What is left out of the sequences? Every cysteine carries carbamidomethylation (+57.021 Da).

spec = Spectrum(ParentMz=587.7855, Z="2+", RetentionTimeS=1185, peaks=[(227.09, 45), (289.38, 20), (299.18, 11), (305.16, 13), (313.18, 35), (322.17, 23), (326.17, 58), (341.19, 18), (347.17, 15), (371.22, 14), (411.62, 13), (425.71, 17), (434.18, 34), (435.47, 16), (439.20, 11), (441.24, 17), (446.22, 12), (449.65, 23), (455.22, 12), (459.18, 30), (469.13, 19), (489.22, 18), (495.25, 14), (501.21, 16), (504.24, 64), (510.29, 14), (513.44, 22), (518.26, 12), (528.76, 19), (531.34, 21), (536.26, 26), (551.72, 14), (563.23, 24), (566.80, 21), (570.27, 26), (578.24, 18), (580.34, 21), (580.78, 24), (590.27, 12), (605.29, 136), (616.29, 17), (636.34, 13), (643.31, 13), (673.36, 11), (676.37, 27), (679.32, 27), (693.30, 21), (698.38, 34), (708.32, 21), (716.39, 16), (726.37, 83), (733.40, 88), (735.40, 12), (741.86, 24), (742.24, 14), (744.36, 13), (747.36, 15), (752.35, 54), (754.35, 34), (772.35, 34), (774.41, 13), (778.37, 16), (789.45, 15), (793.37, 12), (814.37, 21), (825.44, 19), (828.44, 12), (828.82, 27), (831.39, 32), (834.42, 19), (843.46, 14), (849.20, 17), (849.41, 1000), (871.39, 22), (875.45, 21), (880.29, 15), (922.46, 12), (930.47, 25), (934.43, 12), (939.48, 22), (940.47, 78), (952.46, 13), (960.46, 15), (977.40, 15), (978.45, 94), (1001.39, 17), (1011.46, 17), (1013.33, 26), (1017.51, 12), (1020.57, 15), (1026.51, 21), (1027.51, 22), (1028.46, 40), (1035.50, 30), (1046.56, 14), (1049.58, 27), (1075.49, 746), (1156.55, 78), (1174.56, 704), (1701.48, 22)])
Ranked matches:
- VPEPFTAEER, 99%
PTMs: none
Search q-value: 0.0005
Protein: MGS-like domain-containing protein (PDIGIT_LOCUS3977, A0A9W4U7X1)
Residues: 521-530
Residues the ladder does not order: A7-R10
Assignments: {"326.17": "b3", "504.24": "y4", "605.29": "y5", "643.31": "int. PEPFTA", "752.35": "y6", "831.39": "y7-H2O", "849.41": "y7", "978.45": "y8", "1075.49": "y9", "1174.56": "parent"}

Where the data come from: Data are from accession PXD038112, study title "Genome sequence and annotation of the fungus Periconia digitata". Material from Periconia digitata was analysed. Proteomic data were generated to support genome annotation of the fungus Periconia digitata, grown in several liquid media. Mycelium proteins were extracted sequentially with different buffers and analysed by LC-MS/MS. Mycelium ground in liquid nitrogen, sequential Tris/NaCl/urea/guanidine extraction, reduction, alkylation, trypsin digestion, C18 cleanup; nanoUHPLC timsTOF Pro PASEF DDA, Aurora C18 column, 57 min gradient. Recorded for this sample: strain: Y3 (CNCM I-4278); material: mycelium. The peptides come from proteins digested with trypsin. Instrument = timsTOF Pro.